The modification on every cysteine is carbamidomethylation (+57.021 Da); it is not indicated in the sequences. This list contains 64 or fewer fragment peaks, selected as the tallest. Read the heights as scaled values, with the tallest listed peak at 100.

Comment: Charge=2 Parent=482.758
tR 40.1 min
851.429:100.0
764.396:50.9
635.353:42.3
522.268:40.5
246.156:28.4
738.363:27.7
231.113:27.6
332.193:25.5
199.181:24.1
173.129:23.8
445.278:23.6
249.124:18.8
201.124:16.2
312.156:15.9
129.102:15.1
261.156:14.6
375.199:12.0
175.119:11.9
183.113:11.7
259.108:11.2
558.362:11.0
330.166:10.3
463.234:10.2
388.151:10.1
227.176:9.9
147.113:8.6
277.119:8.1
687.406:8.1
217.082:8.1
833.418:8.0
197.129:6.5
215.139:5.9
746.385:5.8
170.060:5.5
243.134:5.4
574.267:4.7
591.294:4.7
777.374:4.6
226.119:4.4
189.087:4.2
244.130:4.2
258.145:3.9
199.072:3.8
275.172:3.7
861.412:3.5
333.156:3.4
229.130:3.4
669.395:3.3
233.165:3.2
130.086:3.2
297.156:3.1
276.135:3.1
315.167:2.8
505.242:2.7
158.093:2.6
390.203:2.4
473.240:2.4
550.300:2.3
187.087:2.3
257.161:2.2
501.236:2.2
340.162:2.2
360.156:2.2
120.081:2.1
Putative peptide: ISELFEAR
Certainty: high
Matched intensity: 55%
Backbone bonds with an ion: 7 of 7
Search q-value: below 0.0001
Neutral mass: 963.501 Da
Marked peaks:
* 120.081 = immonium F
* 158.093 = y(1)-NH3
* 173.129 = a(2)
* 175.119 = y(1)
* 183.113 = b(2)-H2O
* 189.087 = internal-SE-CO
* 199.072 = internal-SE-H2O
* 201.124 = b(2)
* 215.139 = internal-EL-CO
* 217.082 = internal-SE
* 229.130 = y(2)-NH3
* 243.134 = internal-EL
* 246.156 = y(2)
* 312.156 = b(3)-H2O
* 330.166 = b(3)
* 375.199 = y(3)
* 390.203 = internal-ELF
* 505.242 = y(4)-NH3
* 522.268 = y(4)
* 635.353 = y(5)
* 746.385 = y(6)-H2O
* 764.396 = y(6)
* 833.418 = y(7)-H2O
* 851.429 = y(7)
Likely co-fragmented peptide: EFEIIANK [z=2] - y(1) 147.113, y(2) 261.156, b(2) 277.119, y(3) 332.193, y(4) 445.278, y(5) 558.362, y(6) 687.406

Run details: Species in the dataset: Sulfurospirillum multivorans and Sulfurospirillum cavolei NBRC 109482. The sample: material: cells; extract: crude extract, short SDS gel cleanup. The digesting enzyme was trypsin. Run on Orbitrap Fusion, fragmented with HCD.